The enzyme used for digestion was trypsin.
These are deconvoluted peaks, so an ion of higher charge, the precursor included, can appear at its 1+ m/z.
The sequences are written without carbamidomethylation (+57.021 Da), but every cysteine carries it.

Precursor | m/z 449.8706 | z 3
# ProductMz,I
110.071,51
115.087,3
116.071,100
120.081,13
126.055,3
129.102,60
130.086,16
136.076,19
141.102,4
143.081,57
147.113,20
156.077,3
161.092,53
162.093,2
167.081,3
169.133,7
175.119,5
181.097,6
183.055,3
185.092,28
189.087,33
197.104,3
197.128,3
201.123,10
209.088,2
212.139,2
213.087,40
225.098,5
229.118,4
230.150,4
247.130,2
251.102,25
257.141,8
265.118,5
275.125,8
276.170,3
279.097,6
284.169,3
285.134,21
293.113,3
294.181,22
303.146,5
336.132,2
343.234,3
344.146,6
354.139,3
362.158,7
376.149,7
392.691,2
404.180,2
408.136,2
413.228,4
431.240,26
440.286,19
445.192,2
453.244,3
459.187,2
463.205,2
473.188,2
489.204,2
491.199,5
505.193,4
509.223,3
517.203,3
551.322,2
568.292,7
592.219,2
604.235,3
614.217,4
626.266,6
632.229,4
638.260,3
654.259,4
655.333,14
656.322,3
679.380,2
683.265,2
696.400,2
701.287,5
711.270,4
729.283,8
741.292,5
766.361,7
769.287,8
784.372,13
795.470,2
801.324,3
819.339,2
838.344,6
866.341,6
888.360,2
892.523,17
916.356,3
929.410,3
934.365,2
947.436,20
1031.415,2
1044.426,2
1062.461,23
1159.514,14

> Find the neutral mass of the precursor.
1346.590 Da, the result of (m/z minus 1.00728) times 3.

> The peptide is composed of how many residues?
The peptide has 11 residues.

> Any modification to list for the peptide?
Modifications to report: none.

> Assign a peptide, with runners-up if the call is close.
1. STPDYESHHFK, probability 99%

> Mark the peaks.
147.113 = y1 +K, 294.181 = y2 +F, 431.240 = y3 +H, 655.333 = y5 +SH, 784.372 = y6 +E, 392.691 = y6(2+), 947.436 = y7 +Y, 1062.461 = y8 +D, 1159.514 = y9 +P, 189.087 = b2 +ST, 459.187 = b8(2+), 129.102 = y1-H2O, 130.086 = y1-NH3, 276.170 = y2-H2O, 413.228 = y3-H2O, 766.361 = y6-H2O, 161.092 = a2, 336.132 = int ESH-H2O, 344.146 = int SHH-H2O, 354.139 = int ESH, 362.158 = int SHH, 376.149 = int PDY, 408.136 = int DYE, 491.199 = int ESHH, 505.193 = int PDYE, 509.223 = int SHHF, 517.203 = int YESH, 729.283 = int PDYESH, 110.071 = immonium H, 120.081 = immonium F, 136.076 = immonium Y

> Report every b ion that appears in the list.
b2 and b8.